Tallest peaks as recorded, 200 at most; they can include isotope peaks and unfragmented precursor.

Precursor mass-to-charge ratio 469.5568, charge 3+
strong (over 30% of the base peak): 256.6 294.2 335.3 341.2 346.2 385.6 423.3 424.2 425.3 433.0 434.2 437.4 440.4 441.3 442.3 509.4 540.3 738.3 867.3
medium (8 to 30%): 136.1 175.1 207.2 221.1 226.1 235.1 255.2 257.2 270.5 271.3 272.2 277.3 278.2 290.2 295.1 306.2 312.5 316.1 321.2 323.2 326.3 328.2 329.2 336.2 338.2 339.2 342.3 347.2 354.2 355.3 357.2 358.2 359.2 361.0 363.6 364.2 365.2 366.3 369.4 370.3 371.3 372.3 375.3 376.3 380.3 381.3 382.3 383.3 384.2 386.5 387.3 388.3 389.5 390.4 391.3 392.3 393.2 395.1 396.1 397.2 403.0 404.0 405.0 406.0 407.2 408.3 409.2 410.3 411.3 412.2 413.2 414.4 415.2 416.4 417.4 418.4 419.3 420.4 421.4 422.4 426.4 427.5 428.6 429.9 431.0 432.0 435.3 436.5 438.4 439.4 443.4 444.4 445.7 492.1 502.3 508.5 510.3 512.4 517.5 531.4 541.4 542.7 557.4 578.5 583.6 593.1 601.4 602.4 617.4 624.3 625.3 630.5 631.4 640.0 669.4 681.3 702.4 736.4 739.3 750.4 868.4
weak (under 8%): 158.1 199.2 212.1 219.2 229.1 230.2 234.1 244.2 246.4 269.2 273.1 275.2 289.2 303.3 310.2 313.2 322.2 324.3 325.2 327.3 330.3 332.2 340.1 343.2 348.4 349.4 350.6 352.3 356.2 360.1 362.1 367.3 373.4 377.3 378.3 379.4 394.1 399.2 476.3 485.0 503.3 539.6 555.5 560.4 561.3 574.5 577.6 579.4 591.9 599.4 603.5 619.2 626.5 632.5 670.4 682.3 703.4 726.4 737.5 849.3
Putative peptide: RHFVEGGDYGNR
Certainty: 99%
Close rivals: none
Mods: none | Error: -0.1 ppm | Matched intensity: 31% | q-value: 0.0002 | Protein: 60S ribosomal protein L7 (TCDM_01378, V5DR72) | Protein positions: 219-230
What each peak is:
441.3 → b3
346.2 → y3
335.3 → b5^2
509.4 → y4
434.2 → y8^2
424.2 → b3-NH3
738.3 → y7
540.3 → b4
423.3 → b3-H2O
294.2 → b2
341.2 → y6^2
867.3 → y8
392.3 → b7^2
624.3 → y5
669.4 → b5
739.3 → y7 13C
510.3 → y4 13C
541.4 → b4 13C
681.3 → y6
531.4 → b9^2
868.4 → y8 13C
175.1 → y1
625.3 → y5 13C
557.4 → y10^2
136.1 → Y immonium
682.3 → y6 13C
726.4 → b6
289.2 → y2
670.4 → b5 13C

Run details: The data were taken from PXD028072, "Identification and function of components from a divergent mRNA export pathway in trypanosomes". The biological material was derived from Trypanosoma cruzi Dm28c. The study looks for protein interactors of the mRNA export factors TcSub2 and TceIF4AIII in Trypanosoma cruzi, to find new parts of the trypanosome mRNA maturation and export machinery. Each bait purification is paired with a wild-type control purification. The sample: strain: Dm28c; genotype: wild type. Protease: trypsin. The peptides were measured on LTQ Orbitrap XL ETD. Fragments were measured at unit resolution, so match them within 0.5 m/z.